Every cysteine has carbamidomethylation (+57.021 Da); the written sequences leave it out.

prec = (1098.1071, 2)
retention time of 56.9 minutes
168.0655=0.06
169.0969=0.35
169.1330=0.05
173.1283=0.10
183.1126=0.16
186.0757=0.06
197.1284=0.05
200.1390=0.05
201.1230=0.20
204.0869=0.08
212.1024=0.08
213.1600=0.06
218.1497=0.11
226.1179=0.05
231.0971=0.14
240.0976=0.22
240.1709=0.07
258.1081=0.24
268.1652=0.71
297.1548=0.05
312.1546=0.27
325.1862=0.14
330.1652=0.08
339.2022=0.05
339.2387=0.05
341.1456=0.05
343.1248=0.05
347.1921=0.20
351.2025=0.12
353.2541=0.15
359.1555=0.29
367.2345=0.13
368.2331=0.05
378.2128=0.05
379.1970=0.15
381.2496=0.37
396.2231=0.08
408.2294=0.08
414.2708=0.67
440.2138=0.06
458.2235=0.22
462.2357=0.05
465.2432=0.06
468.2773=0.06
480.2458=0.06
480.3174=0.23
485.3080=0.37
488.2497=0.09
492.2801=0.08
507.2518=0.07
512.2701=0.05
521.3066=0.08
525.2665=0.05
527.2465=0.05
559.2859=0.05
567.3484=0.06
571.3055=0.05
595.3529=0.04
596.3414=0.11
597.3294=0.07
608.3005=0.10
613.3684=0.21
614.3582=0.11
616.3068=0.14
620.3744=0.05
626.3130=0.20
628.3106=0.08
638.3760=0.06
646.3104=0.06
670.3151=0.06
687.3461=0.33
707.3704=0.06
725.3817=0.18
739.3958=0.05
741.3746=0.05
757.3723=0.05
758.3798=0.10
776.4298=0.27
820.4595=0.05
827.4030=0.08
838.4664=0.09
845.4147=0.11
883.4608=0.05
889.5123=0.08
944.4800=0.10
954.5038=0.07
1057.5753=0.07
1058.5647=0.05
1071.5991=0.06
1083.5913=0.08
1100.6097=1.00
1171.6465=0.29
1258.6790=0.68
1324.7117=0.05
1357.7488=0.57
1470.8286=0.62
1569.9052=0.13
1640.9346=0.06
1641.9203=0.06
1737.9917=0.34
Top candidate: VTEQPAVIVSAPNLYQAPVAK (99%)
Mods: none
Chemical formula: C100H163N25O30
Theoretical neutral mass: 2194.1998 Da
Precursor error: -0.1 ppm
Share of listed intensity explained: 76%
Bond coverage: 16 of 20
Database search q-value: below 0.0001
Protein match: Uncharacterized protein (IQCN, A0AC11ESG5)
Organism: Ovis aries
Measured neutral mass: 2194.200 Da
Residues the ladder does not order: V1-T2, P12-N13, P18-V19, A20-K21
What each peak is: int. PA (169.0969), int. PV-CO (169.1330), a2 (173.1283), b2-H2O (183.1126), int. PV (197.1284), y2-H2O (200.1390), b2 (201.1230), int. PN (212.1024), int. VI (213.1600), y2 (218.1497), int. QP (226.1179), int. TE (231.0971), int. EQ-H2O (240.0976), int. EQ (258.1081), int. PAV (268.1652), int. QPA (297.1548), b3-H2O (312.1546), int. PNL (325.1862), b3 (330.1652), int. APVA (339.2022), int. TEQ-H2O (341.1456), int. TEQ (359.1555), int. PAVI (381.2496), int. QPAV (396.2231), y4 (414.2708), b4-H2O (440.2138), b4 (458.2235), y5-NH3 (468.2773), int. PAVIV (480.3174), y5 (485.3080), int. PNLY (488.2497), int. PAVIVS (567.3484), y6-NH3 (596.3414), b6-H2O (608.3005), y6 (613.3684), int. PNLYQ (616.3068), b6 (626.3130), int. PNLYQA (687.3461), b7-H2O (707.3704), b7 (725.3817), y7 (776.4298), b8-H2O (820.4595), b8 (838.4664), y8 (889.5123), y10-NH3 (1083.5913), y10 (1100.6097), y11 (1171.6465), y12 (1258.6790), y13 (1357.7488), y14 (1470.8286), y15 (1569.9052), y16 (1640.9346), y17 (1737.9917)

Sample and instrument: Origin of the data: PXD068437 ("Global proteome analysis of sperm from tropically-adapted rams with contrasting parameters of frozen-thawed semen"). Material from Ovis aries was analysed. Sample conditions: strain: hair sheep. Proteolysis was carried out with trypsin. The mass spectrometer was Q Exactive Plus.